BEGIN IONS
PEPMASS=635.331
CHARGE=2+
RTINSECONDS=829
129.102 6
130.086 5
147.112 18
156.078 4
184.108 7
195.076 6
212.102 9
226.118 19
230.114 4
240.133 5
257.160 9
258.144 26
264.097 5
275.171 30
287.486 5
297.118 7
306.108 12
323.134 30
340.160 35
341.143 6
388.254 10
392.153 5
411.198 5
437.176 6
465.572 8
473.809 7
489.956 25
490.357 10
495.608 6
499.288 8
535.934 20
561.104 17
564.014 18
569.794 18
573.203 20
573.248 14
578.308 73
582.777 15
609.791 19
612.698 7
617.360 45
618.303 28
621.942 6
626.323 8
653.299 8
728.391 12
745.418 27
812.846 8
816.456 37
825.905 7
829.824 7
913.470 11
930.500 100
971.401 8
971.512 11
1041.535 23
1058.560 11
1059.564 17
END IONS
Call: NPQNAQTQIQK, very strong
Modifications: none; Formula: C52H88N18O19; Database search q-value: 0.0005; Neutral mass: 1268.647 Da; Residues whose order the peaks leave open: T7-Q8
Annotation: y8 at 930.500; y10++ at 578.308; y5 at 617.360; y7 at 816.456; b3 at 340.160; y2 at 275.171; b3-NH3 at 323.134; y6 at 745.418; y2-NH3 at 258.144; y9-NH3 at 1041.535; PQ internal at 226.118; y10-NH3++ at 569.794; y1 at 147.112; y6-NH3 at 728.391; y8-NH3 at 913.470; y9 at 1058.560; y3 at 388.254; b2 at 212.102; y2-H2O at 257.160; y4-NH3 at 499.288; precursor-H2O++ at 626.323; b6 at 653.299; a2 at 184.108; y1-H2O at 129.102; b2-NH3 at 195.076; b4-NH3 at 437.176; PQNA internal at 411.198; y1-NH3 at 130.086; QT internal at 230.114

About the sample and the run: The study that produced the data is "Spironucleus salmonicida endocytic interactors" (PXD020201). The sample material stems from Spironucleus salmonicida. Sample details: extract: native anti-HA co-immunoprecipitation eluate. The digesting enzyme was trypsin. The instrument used was Orbitrap Fusion Lumos.